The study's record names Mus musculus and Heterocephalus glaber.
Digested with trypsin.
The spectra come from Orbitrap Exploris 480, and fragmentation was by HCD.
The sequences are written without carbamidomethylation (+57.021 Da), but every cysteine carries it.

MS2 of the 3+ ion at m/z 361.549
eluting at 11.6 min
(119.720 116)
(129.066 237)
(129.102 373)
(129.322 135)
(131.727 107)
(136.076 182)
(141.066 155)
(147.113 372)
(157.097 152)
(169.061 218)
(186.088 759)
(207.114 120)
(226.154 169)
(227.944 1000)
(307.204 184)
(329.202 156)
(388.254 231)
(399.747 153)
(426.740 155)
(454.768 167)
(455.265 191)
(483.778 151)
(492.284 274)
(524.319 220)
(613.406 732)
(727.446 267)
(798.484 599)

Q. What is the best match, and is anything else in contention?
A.
#1 VGQANPKLQK [high]

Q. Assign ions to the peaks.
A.
a2 129.102
y1 147.113
b2 157.097
int(GQ) 186.088
int(PK) 226.154
y5^2 307.204
y3 388.254
y7^2 399.747
y8-NH3^2 455.265
y9-NH3^2 483.778
y9^2 492.284
y5 613.406
y6 727.446
y7 798.484

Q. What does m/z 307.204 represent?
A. The peak at m/z 307.204 comes from y5^2, that is, the last 5 residues (PKLQK), charge 2+.

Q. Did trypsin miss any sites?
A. Cleavage did not occur after K7; the total is 1.

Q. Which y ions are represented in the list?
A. y1, y3, y5, y6, y7 and y9.